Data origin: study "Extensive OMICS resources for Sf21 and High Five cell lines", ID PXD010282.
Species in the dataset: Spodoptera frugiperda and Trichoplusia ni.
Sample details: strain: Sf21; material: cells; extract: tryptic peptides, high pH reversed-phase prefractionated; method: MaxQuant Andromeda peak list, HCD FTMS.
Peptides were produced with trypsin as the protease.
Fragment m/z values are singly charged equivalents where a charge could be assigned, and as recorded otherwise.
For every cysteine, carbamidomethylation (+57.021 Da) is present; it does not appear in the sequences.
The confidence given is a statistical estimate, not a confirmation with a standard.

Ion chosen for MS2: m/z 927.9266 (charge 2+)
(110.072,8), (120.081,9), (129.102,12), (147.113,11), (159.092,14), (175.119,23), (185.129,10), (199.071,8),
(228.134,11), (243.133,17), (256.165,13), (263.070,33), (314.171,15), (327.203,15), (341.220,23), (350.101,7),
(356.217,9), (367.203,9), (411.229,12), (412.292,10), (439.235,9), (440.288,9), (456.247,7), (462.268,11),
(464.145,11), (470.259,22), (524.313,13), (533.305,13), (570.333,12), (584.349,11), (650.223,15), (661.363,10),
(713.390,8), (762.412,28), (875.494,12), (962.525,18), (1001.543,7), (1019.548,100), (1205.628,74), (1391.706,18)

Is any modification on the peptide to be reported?
Yep: oxidation on M1.

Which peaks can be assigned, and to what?
| m/z | ion |
|---|---|
| 175.119 | y1+ +R |
| 462.268 | y4+ +STV |
| 533.305 | y5+ +A |
| 661.363 | y6+ +Q |
| 762.412 | y7+ +T |
| 875.494 | y8+ +I |
| 962.525 | y9+ +S |
| 1019.548 | y10+ +G |
| 1205.628 | y11+ +W |
| 1391.706 | y12+ +W |
| 263.070 | b2+ +M(+15.99)D |
| 350.101 | b3+ +S |
| 464.145 | b4+ +N |
| 650.223 | b5+ +W |
| 1001.543 | y10-H2O+ |
| 199.071 | b2-CH4SO+ |
| 159.092 | Imm-W |

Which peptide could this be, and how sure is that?
M(+15.99)DSNWWGSITQASTVR (prob. 0.99)

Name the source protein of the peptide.
Inositol-3-phosphate synthase (LOC118271915, A0A9R0DMG0, Spodoptera frugiperda), residues 94 to 109; it is shared, with other genes numbering 2.